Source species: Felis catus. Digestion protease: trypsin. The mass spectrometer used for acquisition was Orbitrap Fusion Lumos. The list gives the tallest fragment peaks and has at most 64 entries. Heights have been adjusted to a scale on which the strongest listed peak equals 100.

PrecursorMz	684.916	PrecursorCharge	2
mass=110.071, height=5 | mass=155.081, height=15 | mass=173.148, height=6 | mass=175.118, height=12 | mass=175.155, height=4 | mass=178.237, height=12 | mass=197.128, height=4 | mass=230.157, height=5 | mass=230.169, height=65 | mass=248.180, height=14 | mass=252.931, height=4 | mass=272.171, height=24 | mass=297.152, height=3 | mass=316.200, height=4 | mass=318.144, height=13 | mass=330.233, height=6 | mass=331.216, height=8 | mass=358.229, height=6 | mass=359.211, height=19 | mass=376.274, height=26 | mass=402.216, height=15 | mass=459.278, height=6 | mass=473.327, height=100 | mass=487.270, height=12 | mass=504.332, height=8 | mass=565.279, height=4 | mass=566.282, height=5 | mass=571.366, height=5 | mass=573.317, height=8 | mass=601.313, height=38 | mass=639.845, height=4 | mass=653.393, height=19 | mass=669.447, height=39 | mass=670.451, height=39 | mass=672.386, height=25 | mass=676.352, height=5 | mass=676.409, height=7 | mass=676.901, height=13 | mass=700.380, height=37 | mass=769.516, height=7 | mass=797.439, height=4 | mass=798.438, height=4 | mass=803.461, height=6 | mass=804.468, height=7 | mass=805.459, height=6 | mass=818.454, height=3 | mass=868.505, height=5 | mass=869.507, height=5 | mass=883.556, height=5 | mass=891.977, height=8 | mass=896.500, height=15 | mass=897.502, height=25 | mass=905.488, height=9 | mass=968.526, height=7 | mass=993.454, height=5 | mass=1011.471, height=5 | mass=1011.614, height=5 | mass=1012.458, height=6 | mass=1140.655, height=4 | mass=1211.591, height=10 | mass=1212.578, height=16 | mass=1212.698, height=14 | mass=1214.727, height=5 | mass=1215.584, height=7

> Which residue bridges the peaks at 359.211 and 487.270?
The residue mass of glutamine (Q) is 128.059, which matches the gap of 128.059.

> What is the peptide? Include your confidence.
[+229.1629]-EQNVPVPK[+229.1629] (confidence 99%)

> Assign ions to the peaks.
376.274 = y1 +K[+229.1629], 473.327 = y2 +P, 669.447 = y4 +PV, 359.211 = b1 +[+229.1629]-E, 487.270 = b2 +Q, 601.313 = b3 +N, 700.380 = b4 +V, 797.439 = b5 +P, 896.500 = b6 +V, 331.216 = a1, 459.278 = a2, 573.317 = a3, 672.386 = a4, 868.505 = a6, 230.169 = intact tag, 869.507 = a6 13C